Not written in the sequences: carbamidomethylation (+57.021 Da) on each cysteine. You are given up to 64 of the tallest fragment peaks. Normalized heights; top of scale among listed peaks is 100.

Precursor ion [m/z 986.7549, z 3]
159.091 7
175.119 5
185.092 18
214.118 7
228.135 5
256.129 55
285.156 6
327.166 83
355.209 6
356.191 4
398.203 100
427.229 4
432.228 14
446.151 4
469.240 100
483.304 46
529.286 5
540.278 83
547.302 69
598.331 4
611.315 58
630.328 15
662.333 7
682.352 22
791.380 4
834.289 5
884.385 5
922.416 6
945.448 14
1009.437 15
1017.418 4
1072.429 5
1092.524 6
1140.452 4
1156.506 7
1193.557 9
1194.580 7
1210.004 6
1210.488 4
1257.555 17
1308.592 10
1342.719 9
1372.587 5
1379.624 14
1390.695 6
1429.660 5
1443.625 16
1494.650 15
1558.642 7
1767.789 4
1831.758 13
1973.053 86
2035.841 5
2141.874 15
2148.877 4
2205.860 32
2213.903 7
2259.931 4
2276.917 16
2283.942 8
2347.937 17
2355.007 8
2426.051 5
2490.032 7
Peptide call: (+42.01)-AAAAAAAAAAGDSDSWDADTFSMEDPM(+15.99)RK
Conf.: near certain
Alternative assignments: n/a
Error: -0.5 ppm
Matched intensity: 80%
Bond coverage: 22 of 28
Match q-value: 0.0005
Protein match: Eukaryotic translation initiation factor 3 subunit J (Eif3j, A0A8C2LMG5)
Location: 2-30
Organism: Cricetulus griseus
Fragment annotation: 159.091 immonium W, 185.092 b2, 214.118 int(AAA), 228.135 a3, 256.129 b3, 285.156 int(AAAA), 327.166 b4, 398.203 b5, 469.240 b6, 483.304 y4-CH4SO, 540.278 b7, 547.302 y4, 598.331 y5-CH4SO, 611.315 b8, 662.333 y5, 682.352 b9, 791.380 y6, 922.416 y7, 945.448 y8-CH4SO, 1009.437 y8, 1017.418 y17++, 1156.506 y9, 1193.557 y10-CH4SO, 1210.004 y22++, 1257.555 y10, 1308.592 y11-CH4SO, 1372.587 y11, 1379.624 y12-CH4SO, 1443.625 y12, 1494.650 y13-CH4SO, 1558.642 y13, 1831.758 y15, 2141.874 y19-CH4SO, 2148.877 y18, 2205.860 y19, 2276.917 y20, 2283.942 y21-CH4SO, 2347.937 y21, 2490.032 y23

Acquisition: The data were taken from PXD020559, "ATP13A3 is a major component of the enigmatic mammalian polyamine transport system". This one is from Cricetulus griseus. Sample details: strain: CHO cells; material: cells; extract: membrane fraction. Protease for the digest: trypsin. Instrument: Q Exactive HF. These are deconvoluted peaks, so an ion of higher charge, the precursor included, can appear at its 1+ m/z.